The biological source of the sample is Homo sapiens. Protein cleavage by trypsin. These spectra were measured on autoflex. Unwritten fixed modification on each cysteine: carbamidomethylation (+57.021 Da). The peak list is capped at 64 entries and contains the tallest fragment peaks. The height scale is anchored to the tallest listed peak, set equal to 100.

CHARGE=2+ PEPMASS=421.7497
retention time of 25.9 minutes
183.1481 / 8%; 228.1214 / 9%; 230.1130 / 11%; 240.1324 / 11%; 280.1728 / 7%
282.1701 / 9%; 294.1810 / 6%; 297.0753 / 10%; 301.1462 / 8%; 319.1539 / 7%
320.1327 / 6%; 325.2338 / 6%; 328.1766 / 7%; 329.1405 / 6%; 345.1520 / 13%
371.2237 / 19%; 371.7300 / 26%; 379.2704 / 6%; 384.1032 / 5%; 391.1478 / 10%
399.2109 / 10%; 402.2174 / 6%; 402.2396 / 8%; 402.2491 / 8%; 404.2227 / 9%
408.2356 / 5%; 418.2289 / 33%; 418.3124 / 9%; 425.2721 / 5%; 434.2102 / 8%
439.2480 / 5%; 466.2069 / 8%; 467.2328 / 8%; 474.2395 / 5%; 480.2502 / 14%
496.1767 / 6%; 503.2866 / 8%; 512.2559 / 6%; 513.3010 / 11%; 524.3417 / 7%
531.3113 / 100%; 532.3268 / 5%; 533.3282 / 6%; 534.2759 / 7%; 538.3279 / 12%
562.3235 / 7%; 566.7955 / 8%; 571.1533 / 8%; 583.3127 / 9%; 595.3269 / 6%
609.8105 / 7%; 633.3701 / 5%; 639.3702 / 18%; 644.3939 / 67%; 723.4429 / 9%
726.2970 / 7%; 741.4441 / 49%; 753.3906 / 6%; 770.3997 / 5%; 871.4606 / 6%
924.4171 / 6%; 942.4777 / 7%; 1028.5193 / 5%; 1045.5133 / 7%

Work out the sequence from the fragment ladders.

At charge 2+, a precursor m/z of 421.7497 gives a neutral mass of 841.485 Da.

y-ion series, C-terminus onward, starting at 19.018 (water plus a proton):
y(n) 319.1539: +300.1361 = a gap (could be H + Y, or N + W, in either order)
y(n) 418.2289: +99.0750 = V
y(n) 531.3113: +113.0824 = L/I
y(n) 644.3939: +113.0826 = L/I
y(n) 741.4441: +97.0502 = P
Delta mass, final y ion to intact peptide (MH+): 101.05 = T

b ions, from the N-terminus, starting at a proton (1.007):
b(n) 425.2721: +424.2648 = a gap (residues unknown)
b(n) 524.3417: +99.0696 = V
b(n) 639.3702: +115.0285 = D
Step from the last b ion to MH+ less water: 185.11 = a gap (could be G + K, in either order)

Result: TPLLVD<gap 185.11>, incomplete where a mass is shown. Each L may be isoleucine.

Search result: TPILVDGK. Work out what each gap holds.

GK accounts for the 185.11 gap (calc. 185.116).
Calculated mass 841.491 Da; observed 841.485 Da.

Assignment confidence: 0.99
Identified fragments:
* 294.1810 = b3-H2O
* 301.1462 = y3-H2O
* 319.1539 = y3
* 371.2237 = y7++
* 418.2289 = y4
* 425.2721 = b4
* 513.3010 = y5-H2O
* 524.3417 = b5
* 531.3113 = y5
* 639.3702 = b6
* 644.3939 = y6
* 723.4429 = y7-H2O
* 741.4441 = y7